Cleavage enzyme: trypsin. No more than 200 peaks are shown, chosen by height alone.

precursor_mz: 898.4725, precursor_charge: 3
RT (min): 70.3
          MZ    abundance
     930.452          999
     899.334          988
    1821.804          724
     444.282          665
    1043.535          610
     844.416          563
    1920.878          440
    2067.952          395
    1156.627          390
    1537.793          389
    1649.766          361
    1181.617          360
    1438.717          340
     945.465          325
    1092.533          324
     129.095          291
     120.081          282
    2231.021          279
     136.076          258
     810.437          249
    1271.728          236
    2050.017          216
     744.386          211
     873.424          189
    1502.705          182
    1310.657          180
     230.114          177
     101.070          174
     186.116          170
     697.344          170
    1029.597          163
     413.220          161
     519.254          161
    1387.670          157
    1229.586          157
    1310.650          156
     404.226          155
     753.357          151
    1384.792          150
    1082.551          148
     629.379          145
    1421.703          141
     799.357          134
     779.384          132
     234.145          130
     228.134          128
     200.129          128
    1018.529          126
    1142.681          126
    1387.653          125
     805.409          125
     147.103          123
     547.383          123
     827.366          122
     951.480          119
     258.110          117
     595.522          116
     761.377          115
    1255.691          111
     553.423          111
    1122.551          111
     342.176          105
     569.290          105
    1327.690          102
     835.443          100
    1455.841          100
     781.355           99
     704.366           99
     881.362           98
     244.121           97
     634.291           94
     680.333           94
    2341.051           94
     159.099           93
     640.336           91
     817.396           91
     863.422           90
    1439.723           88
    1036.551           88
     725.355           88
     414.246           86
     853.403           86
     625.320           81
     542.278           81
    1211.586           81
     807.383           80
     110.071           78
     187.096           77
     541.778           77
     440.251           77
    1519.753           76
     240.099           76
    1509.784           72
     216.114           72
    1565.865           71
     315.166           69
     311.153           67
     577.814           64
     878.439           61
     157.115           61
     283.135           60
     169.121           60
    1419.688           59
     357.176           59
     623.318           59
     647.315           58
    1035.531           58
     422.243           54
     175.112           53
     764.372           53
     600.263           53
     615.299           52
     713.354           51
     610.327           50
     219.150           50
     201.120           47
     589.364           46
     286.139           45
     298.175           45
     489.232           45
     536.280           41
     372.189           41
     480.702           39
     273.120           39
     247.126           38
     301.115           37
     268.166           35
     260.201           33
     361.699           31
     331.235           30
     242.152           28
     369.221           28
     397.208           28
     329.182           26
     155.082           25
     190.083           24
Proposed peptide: KDPVEQISQGVEQVILGEDGQPLSK (high, 99%)
Mods: none | Calculated monoisotopic mass: 2692.3919 Da | Precursor error: +1.4 ppm | Intensity explained: 32% | Bond coverage: 15 of 24 | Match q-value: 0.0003 | Order taken from the database: K1-V4, S8-G10, D19-Q21, P22-L23, S24-K25
Fragment assignments: Imm-Q at 101.07 | y2 at 234.15 | SQG internal at 273.12 | GVE internal at 286.14 | PLS internal at 298.18 | DGQ internal at 301.12 | QIS internal at 329.18 | VEQ internal at 357.18 | SQGV internal at 372.19 | b7-NH3^2 at 397.21 | b4-H2O at 422.24 | b4 at 440.25 | y4 at 444.28 | b10^2 at 541.78 | b10^2+i at 542.28 | b5 at 569.29 | b12-NH3^2 at 647.32 | b6-NH3 at 680.33 | b6 at 697.34 | y7 at 744.39 | b7 at 810.44 | y8 at 873.42 | y9 at 930.45 | y10 at 1043.54 | b10 at 1082.55 | y11 at 1156.63 | b11 at 1181.62 | y12 at 1255.69 | b12 at 1310.66 | b13-NH3 at 1421.70 | b13 at 1438.72 | b13+i at 1439.72 | a14 at 1509.78 | b14 at 1537.79